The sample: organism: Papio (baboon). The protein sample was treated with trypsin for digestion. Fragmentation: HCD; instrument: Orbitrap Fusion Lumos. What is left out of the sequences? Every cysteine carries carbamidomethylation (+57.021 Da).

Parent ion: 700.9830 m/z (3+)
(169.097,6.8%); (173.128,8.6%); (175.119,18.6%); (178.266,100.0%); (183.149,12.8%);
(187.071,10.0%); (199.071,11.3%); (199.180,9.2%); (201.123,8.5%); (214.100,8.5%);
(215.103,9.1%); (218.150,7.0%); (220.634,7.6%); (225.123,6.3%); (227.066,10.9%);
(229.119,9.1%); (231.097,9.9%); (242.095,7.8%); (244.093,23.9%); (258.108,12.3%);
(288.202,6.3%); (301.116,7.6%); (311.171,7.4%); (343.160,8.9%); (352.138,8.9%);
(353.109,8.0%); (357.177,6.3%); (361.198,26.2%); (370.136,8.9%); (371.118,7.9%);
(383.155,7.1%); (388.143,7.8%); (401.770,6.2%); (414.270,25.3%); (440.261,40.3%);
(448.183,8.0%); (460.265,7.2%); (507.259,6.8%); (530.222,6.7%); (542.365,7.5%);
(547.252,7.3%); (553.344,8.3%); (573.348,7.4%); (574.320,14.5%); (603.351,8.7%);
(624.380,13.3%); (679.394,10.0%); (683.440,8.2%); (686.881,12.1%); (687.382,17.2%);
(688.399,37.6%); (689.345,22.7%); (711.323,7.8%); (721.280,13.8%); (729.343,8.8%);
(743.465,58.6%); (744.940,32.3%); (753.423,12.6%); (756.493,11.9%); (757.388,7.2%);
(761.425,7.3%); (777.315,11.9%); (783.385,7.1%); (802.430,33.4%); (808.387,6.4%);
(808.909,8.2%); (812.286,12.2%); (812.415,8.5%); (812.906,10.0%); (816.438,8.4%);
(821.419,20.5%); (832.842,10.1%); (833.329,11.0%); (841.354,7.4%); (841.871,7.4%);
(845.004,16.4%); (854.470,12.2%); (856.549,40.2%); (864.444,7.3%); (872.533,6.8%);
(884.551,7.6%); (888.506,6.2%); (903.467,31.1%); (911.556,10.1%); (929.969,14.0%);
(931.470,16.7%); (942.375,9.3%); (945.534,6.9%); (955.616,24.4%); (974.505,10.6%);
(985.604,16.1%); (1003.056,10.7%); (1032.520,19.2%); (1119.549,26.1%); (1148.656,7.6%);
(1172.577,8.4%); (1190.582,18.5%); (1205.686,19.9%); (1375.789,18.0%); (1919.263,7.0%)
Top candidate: DQGSYTCVASTELDQDLAK
Certainty: 99%
Competing matches: none close
Monoisotopic mass: 2099.9317 Da
Error: -2.2 ppm
Matched intensity: 18%
Bonds covered: 12 of 18
Protein: Neurofascin (NFASC, A0A096N2T9)
Precursor neutral mass: 2099.927 Da
Stretches of unproven order: D1-Q2, Y5-C7, Q15-L17, A18-K19
Assignments: 802.430 = y7 | 1119.549 = y10 | 244.093 = b2 | 689.345 = y6 | 1032.520 = y9 | 1190.582 = y11 | 931.470 = y8 | 574.320 = y5 | 812.286 = b7 | 227.066 = b2-NH3 | 370.136 = b4-H2O | 201.123 = y2-NH3 | 1172.577 = y11-H2O | 371.118 = b4-NH3 | 388.143 = b4 | 301.116 = b3 | 218.150 = y2
Looks chimeric with: QLQEETPPGGPLTEALPPAR (3+), giving 175.119 = y1 | 440.261 = y4 | 553.344 = y5 | 624.380 = y6 | 729.343 = b6 | 753.423 = y7 | 854.470 = y8